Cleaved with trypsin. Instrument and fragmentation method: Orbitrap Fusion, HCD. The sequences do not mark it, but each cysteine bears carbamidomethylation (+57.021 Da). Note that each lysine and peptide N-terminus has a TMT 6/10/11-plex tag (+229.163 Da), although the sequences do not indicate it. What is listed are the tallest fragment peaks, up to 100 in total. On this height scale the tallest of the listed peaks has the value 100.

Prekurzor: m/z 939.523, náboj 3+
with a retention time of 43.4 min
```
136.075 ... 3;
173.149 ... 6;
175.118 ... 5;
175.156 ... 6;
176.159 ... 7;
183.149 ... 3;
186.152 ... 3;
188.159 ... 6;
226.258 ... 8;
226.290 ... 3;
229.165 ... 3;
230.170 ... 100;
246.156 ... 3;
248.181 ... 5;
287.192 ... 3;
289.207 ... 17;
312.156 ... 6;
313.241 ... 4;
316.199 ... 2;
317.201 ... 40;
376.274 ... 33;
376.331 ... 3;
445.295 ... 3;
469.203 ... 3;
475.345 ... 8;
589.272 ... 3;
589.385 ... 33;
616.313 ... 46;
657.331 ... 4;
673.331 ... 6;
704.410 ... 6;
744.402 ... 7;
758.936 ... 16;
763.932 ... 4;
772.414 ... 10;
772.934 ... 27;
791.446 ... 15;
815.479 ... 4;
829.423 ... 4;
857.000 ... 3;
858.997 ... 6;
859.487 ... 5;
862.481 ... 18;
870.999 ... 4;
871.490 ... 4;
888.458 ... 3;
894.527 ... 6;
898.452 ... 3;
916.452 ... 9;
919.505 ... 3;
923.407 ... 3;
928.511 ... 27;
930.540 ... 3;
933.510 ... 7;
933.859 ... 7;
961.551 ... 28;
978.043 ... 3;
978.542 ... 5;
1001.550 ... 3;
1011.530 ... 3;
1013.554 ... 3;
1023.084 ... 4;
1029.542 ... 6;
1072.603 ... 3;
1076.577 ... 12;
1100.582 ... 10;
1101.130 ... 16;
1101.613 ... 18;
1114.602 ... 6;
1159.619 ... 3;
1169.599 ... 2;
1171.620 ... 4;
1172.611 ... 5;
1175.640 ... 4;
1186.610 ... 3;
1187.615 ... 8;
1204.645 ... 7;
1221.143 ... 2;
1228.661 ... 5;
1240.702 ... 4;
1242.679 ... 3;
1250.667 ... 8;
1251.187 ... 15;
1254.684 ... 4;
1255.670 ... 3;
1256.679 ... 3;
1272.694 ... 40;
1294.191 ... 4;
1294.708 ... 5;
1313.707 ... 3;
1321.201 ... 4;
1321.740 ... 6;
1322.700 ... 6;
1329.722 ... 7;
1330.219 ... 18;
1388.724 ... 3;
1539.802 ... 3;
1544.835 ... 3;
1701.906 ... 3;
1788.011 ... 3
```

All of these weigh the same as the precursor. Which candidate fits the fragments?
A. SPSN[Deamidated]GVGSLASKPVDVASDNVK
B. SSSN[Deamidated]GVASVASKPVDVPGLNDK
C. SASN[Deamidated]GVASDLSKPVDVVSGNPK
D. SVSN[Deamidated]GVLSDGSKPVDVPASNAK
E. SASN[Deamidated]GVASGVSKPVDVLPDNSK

SPSN[Deamidated]GVGSLASKPVDVASDNVK (A). Series b and y, matched ions: 35 for A, 5 for B, 6 for C, 4 for D and 4 for E.

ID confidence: high, 98%
Matched peaks:
m/z 230.170: whole tag
m/z 289.207: a1
m/z 312.156: int(PVD)
m/z 317.201: b1
m/z 376.274: y1
m/z 445.295: int(SK)
m/z 475.345: y2
m/z 589.385: y3
m/z 616.313: b4
m/z 673.331: b5
m/z 704.410: y4
m/z 744.402: a6
m/z 763.932: b12-H2O²⁺
m/z 772.414: b6
m/z 772.934: b12²⁺
m/z 791.446: y5
m/z 815.479: y11²⁺
m/z 829.423: b7
m/z 858.997: y12²⁺
m/z 862.481: y6
m/z 870.999: b14²⁺
m/z 888.458: a8
m/z 894.527: y13²⁺
m/z 898.452: b8-H2O
m/z 916.452: b8
m/z 919.505: b15-H2O²⁺
m/z 928.511: b15²⁺
m/z 933.510: precursor-H2O³⁺
m/z 933.859: precursor-NH3³⁺
m/z 961.551: y7
m/z 978.043: b16²⁺
m/z 978.542: b16²⁺+i
m/z 1001.550: a9
m/z 1011.530: b9-H2O
m/z 1013.554: b17²⁺
m/z 1023.084: y16²⁺
m/z 1029.542: b9
m/z 1072.603: y17²⁺
m/z 1076.577: y8
m/z 1100.582: b10
m/z 1101.130: y18²⁺
m/z 1114.602: b19²⁺
m/z 1159.619: a11
m/z 1169.599: b11-H2O
m/z 1171.620: b20²⁺
m/z 1175.640: y9
m/z 1187.615: b11
m/z 1221.143: b21²⁺
m/z 1250.667: y21²⁺
m/z 1254.684: y10-H2O
m/z 1255.670: y10-NH3
m/z 1256.679: y10-NH3+i
m/z 1272.694: y10
m/z 1788.011: y13